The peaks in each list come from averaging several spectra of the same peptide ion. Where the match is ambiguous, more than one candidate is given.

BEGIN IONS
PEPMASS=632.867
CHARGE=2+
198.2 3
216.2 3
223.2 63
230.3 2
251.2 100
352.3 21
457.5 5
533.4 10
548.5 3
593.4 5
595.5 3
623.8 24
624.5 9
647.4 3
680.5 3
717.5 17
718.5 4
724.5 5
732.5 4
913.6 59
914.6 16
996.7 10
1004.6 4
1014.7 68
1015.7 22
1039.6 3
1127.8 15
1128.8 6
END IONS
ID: HLTPVALELGSK 90%
Elemental formula: C57H97N15O17
Monoisotopic mass: 1263.7187 Da
Matched intensity: 92%
Stretches of unproven order: P4-V5, A6-L7, E8-K12
Labelled peaks:
251.2: b2
1014.7: y10
223.2: a2
913.6: y9
623.8: p-H2O++
1015.7: y10 isotope
352.3: b3
717.5: y7
914.6: y9 isotope
1127.8: y11
533.4: y5
996.7: y10-H2O
1128.8: y11 isotope
457.5: y9++
718.5: y7 isotope
732.5: b7
216.2: y2-H2O
548.5: b5

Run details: Taxonomy: Zea mays. For these spectra the fragmentation method was HCD. MS2 resolution: low (0.5 m/z tolerance).